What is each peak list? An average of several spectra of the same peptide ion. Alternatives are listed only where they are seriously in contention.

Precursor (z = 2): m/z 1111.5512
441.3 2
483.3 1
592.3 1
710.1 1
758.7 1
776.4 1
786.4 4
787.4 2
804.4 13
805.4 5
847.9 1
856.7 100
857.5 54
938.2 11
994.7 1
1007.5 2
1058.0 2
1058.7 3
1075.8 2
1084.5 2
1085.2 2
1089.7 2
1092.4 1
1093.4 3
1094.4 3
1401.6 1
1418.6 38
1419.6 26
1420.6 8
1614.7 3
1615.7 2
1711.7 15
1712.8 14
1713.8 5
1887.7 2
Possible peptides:
1) FSIYPPVPGQESSLQWAGMK - 90%
Modifications: none
Calculated monoisotopic mass: 2221.0878 Da
Explained intensity: 71%
Backbone bonds with an ion: 6 of 19
Residues whose order the peaks leave open: F1-I3, P6-V7, P8-E11, S12-Q15, W16-K20
Peak identities: 856.7 [y16(2+)], 1418.6 [y13], 1419.6 [y13 iso1], 1711.7 [y16], 1712.8 [y16 iso1], 804.4 [b7], 938.2 [y17(2+)], 805.4 [b7 iso1], 786.4 [b7-H2O], 1614.7 [y15], 1007.5 [y9], 1615.7 [y15 iso1], 787.4 [b7-H2O iso1], 592.3 [y5], 1401.6 [y13-NH3]

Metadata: Sample from Rattus norvegicus. The experiment used CID for fragmentation. Low-resolution MS/MS; allow 0.5 m/z on fragment masses.